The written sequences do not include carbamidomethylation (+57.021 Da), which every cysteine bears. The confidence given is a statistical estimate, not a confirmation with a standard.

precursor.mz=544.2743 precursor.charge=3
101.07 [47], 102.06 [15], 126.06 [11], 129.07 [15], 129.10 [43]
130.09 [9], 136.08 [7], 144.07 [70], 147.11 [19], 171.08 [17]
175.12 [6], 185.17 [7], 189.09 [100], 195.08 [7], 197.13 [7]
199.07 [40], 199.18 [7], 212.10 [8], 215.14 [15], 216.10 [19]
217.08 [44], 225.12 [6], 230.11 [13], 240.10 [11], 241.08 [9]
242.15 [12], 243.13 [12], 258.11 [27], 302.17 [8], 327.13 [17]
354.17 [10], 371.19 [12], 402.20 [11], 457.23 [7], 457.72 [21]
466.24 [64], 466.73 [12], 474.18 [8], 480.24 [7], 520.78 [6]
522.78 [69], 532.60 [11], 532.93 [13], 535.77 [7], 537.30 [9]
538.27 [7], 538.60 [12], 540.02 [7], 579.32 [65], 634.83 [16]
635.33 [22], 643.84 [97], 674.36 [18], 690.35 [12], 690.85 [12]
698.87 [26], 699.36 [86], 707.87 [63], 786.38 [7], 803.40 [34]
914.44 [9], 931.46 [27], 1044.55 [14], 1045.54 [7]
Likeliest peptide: DTQELLQEENRQK
How sure: confident
PTMs: none | Bonds covered: 8 of 12 | Organism: Homo sapiens
Interpreted peaks:
101.07: imm(Q)
102.06: imm(E)
129.10: y1-H2O
130.09: y1-NH3
147.11: y1
189.09: a2
199.07: b2-H2O
212.10: int. TQ-H2O
215.14: int. EL-CO
217.08: b2
225.12: int. EL-H2O
230.11: int. TQ
240.10: int. QE-H2O
242.15: int. LQ
243.13: int. EL
258.11: int. QE
327.13: b3-H2O
371.19: int. QEL
402.20: y6^2+
457.23: y7-H2O^2+
457.72: y7-NH3^2+
466.24: y7^2+
474.18: b4
522.78: y8^2+
538.27: precursor-H2O^3+
538.60: precursor-H2O^3+ iso1
579.32: y9^2+
634.83: y10-H2O^2+
635.33: y10-NH3^2+
643.84: y10^2+
674.36: y5
698.87: y11-H2O^2+
699.36: y11-NH3^2+
707.87: y11^2+
786.38: y6-NH3
803.40: y6
914.44: y7-NH3
931.46: y7
1044.55: y8

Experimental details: The sample derives from Homo sapiens. Adenoviral p130Cas WT/15F overexpression in HUVECs, anti-p130Cas or IgG immunoprecipitation, on-bead trypsin elution, C18 StageTip; nanoLC (40 min C18 gradient) Q Exactive positive DDA top12, MaxQuant label-free quantification. Sample details: strain: HUVEC; material: endothelial cell lysate immunoprecipitate; treatment: untreated; time: 0 min; method: nanoLC-MS/MS Q Exactive, label-free DDA. The spectra were recorded with HCD fragmentation.